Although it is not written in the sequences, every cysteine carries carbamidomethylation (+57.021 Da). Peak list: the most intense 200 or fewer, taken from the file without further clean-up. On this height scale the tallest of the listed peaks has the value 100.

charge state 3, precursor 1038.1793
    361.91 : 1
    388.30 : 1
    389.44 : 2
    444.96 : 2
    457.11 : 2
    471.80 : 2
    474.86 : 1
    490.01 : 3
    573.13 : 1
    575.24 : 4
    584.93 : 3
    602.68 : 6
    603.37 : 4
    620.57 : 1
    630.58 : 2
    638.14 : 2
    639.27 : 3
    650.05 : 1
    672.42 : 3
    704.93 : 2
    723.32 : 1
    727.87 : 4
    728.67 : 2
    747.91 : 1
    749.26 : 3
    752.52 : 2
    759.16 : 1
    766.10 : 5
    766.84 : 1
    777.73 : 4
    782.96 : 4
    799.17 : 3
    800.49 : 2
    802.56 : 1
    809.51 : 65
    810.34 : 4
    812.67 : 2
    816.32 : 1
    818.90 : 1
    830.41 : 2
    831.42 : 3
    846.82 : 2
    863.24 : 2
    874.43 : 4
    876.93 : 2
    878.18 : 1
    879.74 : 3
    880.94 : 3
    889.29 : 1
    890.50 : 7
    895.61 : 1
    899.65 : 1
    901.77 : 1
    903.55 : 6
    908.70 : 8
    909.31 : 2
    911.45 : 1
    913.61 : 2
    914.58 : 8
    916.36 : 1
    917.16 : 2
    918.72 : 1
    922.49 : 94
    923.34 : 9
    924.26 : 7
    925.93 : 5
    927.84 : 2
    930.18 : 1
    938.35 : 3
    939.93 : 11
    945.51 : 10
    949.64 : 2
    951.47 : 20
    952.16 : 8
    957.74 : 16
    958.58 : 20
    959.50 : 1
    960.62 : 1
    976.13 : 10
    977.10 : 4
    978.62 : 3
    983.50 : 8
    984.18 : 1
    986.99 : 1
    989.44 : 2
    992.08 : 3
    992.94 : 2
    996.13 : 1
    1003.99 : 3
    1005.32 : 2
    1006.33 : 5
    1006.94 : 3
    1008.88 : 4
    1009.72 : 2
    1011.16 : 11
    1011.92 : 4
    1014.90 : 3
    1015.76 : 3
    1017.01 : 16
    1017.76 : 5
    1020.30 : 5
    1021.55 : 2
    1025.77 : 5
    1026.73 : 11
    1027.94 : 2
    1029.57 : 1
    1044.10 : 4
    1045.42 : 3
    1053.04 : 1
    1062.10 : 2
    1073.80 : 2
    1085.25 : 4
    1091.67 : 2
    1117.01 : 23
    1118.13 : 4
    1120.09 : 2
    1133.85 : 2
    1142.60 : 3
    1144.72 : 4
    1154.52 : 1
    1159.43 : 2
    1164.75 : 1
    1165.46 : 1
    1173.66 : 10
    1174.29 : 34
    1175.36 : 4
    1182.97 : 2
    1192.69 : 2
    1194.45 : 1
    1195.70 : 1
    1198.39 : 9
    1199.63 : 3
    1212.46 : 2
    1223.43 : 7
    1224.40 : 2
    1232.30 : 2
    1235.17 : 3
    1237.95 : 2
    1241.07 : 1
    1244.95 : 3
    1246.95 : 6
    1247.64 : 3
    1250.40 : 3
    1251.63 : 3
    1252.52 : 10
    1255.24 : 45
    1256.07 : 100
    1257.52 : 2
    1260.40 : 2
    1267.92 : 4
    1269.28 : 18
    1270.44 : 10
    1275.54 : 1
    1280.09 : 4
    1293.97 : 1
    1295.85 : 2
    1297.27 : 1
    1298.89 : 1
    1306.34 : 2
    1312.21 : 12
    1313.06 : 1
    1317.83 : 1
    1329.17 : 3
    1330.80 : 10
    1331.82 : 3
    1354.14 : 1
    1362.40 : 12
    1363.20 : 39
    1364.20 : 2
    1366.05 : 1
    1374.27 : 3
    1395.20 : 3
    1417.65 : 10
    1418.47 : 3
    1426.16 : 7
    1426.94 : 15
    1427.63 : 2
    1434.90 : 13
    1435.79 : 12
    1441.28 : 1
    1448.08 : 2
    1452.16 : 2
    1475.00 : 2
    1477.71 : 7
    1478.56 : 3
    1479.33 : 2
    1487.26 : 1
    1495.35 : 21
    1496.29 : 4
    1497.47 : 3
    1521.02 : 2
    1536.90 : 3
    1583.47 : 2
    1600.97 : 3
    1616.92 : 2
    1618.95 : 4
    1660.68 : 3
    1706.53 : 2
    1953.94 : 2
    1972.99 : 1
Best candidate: FLQTLYNM[Oxidation]GNAPEPNM[Oxidation]TLMWNEKLPK
Reliability: very likely, 90%
Other contenders: FLQTLYNM[Oxidation]GNAPEPNMTLM[Oxidation]WNEKLPK - long shot, 5%
Localization is not certain.
Modifications: oxidation on M8 and oxidation on M16; Molecular formula: C139H214N34O41S3; Theoretical neutral mass: 3111.4868 Da; Precursor error: +9.4 ppm; Matched intensity: 39%; Taxon: Trichococcus patagoniensis; Precursor neutral mass: 3111.516 Da; Residues whose order the peaks leave open: F1-L2, M8-N10, P12-E13, P14-L18, W20-L24, P25-K26
Assignments (best match): 1256.07 [y21++], 922.49 [y15++], 809.51 [y13++], 1174.29 [y20++], 1117.01 [y19++], 951.47 [y24+++], 957.74 [y16++], 1426.94 [y24++], 1434.90 [b24++], 1312.21 [y22++], 1362.40 [y23++], 1252.52 [b11-NH3], 1417.65 [y24-H2O++], 1198.39 [b10], 914.58 [y7], 603.37 [b5], 1045.42 [y8]

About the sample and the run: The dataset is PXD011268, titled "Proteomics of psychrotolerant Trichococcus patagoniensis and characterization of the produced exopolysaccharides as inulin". Material from Trichococcus patagoniensis was analysed. The sample: strain: DSM 18806T; material: cells; treatment: growth at 30 °C; extract: French press lysate, in-gel tryptic digest; fraction: gel slice a. The sample was digested using trypsin. Spectra from LTQ Orbitrap, fragmentation method CID. The fragment scans are low resolution (about ±0.5 m/z).